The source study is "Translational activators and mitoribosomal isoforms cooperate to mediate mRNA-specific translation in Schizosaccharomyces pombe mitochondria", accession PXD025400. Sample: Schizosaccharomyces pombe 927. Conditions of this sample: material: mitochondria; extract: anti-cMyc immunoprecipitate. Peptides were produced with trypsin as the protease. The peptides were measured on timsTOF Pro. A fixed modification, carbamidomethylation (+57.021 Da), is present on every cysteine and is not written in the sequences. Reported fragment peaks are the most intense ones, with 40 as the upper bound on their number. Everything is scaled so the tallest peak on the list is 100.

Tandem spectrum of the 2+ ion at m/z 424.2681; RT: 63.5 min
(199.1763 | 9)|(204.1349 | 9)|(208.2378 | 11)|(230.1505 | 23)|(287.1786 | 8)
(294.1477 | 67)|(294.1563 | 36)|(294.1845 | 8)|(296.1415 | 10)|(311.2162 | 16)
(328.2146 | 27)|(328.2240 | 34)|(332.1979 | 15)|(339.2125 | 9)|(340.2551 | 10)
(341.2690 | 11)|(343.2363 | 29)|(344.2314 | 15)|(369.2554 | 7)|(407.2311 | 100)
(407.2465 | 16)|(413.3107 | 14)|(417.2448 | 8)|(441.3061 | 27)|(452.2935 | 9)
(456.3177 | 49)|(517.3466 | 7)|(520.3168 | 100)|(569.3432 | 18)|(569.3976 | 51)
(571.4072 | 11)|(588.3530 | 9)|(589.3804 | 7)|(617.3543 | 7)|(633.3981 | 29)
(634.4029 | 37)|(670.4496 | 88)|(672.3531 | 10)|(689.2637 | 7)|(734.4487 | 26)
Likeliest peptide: LTLLLM[Oxidation]K
Match probability: 99%
Not ruled out: none
Calculated monoisotopic mass: 846.5249 Da
Share of listed intensity explained: 65%
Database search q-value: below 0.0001
Protein: ABC1 family protein MCP2 homolog (SPBC15C4.02, O60111)
Protein positions: 468-474
Neutral mass: 846.522 Da
Stretches of unproven order: M6-K7
What each peak is: [(520.3168, "y(4)"), (407.2311, "y(3)"), (670.4496, "y(6)-CH4SO"), (294.1477, "y(2)"), (569.3976, "y(5)-CH4SO"), (456.3177, "y(4)-CH4SO"), (328.2240, "b(3)"), (343.2363, "y(3)-CH4SO"), (633.3981, "y(5)"), (441.3061, "b(4)"), (734.4487, "y(6)"), (230.1505, "y(2)-CH4SO"), (413.3107, "a(4)")]